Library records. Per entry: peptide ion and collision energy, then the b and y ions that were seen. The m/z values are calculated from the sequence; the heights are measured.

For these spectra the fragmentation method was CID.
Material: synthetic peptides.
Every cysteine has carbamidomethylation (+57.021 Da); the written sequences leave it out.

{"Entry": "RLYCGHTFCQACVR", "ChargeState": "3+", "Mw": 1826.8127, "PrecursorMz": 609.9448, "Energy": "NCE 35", "ms2": {"175.119": [40, "y1"], "217.613": [20, "y3^2"], "253.131": [10, "y4^2"], "270.192": [20, "b2"], "274.187": [40, "y2"], "325.658": [10, "b5^2"], "394.187": [380, "b6^2"], "397.176": [100, "y6^2"], "433.256": [60, "b3"], "434.218": [170, "y3"], "444.711": [629, "b7^2"], "470.710": [60, "y7^2"], "505.255": [340, "y4"], "518.245": [200, "b8^2"], "521.234": [90, "y8^2"], "589.763": [240, "y9^2"], "593.286": [130, "b4"], "598.260": [749, "b9^2"], "618.274": [40, "y10^2"], "633.314": [400, "y5"], "650.308": [240, "b5"], "662.290": [170, "b10^2"], "698.289": [140, "y11^2"], "777.824": [50, "b12^2"], "779.821": [50, "y12^2"], "787.367": [450, "b6"], "793.344": [999, "y6"], "827.358": [150, "b13^2"], "836.363": [80, "y13^2"], "888.414": [50, "b7"], "940.413": [609, "y7"], "1035.483": [70, "b8"], "1041.460": [350, "y8"]}}

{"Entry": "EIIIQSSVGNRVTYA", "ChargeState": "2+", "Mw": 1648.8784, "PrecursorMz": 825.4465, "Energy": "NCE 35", "ms2": {"243.134": [10, "b2"], "253.118": [30, "y2"], "354.166": [60, "y3"], "356.218": [50, "b3"], "440.238": [30, "y8^2"], "453.234": [30, "y4"], "469.302": [70, "b4"], "527.270": [20, "y10^2"], "597.361": [50, "b5"], "599.333": [40, "b11^2"], "609.336": [50, "y5"], "647.841": [30, "y12^2"], "648.867": [90, "b12^2"], "684.393": [50, "b6"], "699.391": [280, "b13^2"], "704.383": [60, "y13^2"], "723.378": [90, "y6"], "760.925": [270, "y14^2"], "771.425": [509, "b7"], "780.400": [999, "y7"], "870.493": [30, "b8"], "879.468": [90, "y8"], "927.515": [30, "b9"], "966.500": [60, "y9"], "1041.557": [30, "b10"], "1053.532": [110, "y10"], "1181.591": [80, "y11"], "1197.659": [80, "b11"], "1294.675": [50, "y12"], "1296.727": [180, "b12"], "1397.775": [150, "b13"]}}

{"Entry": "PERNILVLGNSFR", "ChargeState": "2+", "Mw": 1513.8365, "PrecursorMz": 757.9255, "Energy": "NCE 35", "ms2": {"227.103": [33, "b2"], "322.187": [33, "y2"], "347.188": [33, "y6^2"], "383.204": [88, "b3"], "409.219": [33, "y3"], "411.745": [22, "b7^2"], "453.264": [11, "y8^2"], "468.287": [44, "b8^2"], "497.247": [99, "b4"], "523.262": [44, "y4"], "553.819": [22, "b10^2"], "580.284": [187, "y5"], "597.336": [33, "b11^2"], "610.331": [44, "b5"], "644.878": [999, "y11^2"], "670.870": [121, "b12^2"], "693.368": [329, "y6"], "709.399": [99, "y12^2"], "723.415": [99, "b6"], "792.436": [176, "y7"], "822.483": [176, "b7"], "905.520": [285, "y8"], "935.567": [187, "b8"], "992.589": [33, "b9"], "1018.604": [154, "y9"], "1106.632": [77, "b10"], "1132.647": [351, "y10"], "1193.664": [44, "b11"], "1288.748": [22, "y11"], "1340.732": [132, "b12"]}}

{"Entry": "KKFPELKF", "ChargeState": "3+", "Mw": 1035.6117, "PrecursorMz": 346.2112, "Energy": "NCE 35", "ms2": {"129.102": [400, "b2^2"], "166.086": [433, "y1"], "294.181": [133, "y2"], "315.684": [33, "b5^2"], "317.184": [400, "y5^2"], "372.226": [67, "b6^2"], "390.718": [166, "y6^2"], "407.265": [566, "y3"], "454.766": [999, "y7^2"], "536.308": [133, "y4"], "633.361": [233, "y5"], "743.445": [33, "b6"]}}

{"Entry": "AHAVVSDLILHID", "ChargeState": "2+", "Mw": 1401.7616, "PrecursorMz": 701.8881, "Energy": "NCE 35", "ms2": {"209.103": [160, "b2"], "280.140": [253, "b3"], "379.209": [160, "b4"], "384.188": [173, "y3"], "478.277": [213, "b5"], "497.272": [240, "y4"], "512.787": [80, "y9^2"], "565.309": [226, "b6"], "578.827": [839, "b11^2"], "597.840": [27, "y11^2"], "610.356": [200, "y5"], "635.369": [999, "b12^2"], "666.370": [226, "y12^2"], "680.336": [266, "b7"], "723.440": [120, "y6"], "793.420": [186, "b8"], "838.467": [120, "y7"], "906.504": [200, "b9"], "925.499": [386, "y8"], "1019.588": [266, "b10"], "1024.567": [453, "y9"], "1123.636": [306, "y10"], "1156.647": [93, "b11"], "1194.673": [480, "y11"]}}